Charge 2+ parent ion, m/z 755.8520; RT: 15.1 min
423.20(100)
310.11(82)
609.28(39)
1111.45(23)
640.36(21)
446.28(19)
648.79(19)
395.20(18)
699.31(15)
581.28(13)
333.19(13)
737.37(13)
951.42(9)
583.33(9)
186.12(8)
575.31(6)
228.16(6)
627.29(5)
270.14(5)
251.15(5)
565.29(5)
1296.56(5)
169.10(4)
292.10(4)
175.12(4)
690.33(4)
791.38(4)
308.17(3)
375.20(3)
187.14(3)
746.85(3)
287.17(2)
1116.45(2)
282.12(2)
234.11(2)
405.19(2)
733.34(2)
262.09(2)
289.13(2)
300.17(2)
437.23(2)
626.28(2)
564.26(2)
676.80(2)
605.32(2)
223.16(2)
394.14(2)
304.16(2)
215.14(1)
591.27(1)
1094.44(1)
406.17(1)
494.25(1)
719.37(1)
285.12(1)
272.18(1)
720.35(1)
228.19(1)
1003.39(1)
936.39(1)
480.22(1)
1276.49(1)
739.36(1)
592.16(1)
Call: ITK[Carbamidomethyl]C[Carbamidomethyl]C[Carbamidomethyl]TDSLAER, probability 0.90
Modifications: carbamidomethylation on K3, carbamidomethylation on C4 and carbamidomethylation on C5
Molecular formula: C59H103N19O23S2
Error: -1.4 ppm
Backbone bonds with an ion: 9 of 11
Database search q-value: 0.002
Protein's organism: Equus caballus
Measured neutral mass: 1509.689 Da
Order not fixed by the main ion series: T6-D7, S8-L9
What each peak is: 175.12 -> y1; 187.14 -> a2; 215.14 -> b2; 304.16 -> y2; 375.20 -> y3; 575.31 -> y5; 648.79 -> y10^2+; 699.31 -> y11^2+; 746.85 -> precursor-H2O^2+; 791.38 -> y7; 936.39 -> b7; 951.42 -> y8; 1111.45 -> y9; 1296.56 -> y10

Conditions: The sample under study is from Equus caballus. The sample: material: seminal plasma. The protease here was trypsin. The measurements used Q Exactive HF as the mass spectrometer and HCD for fragmentation.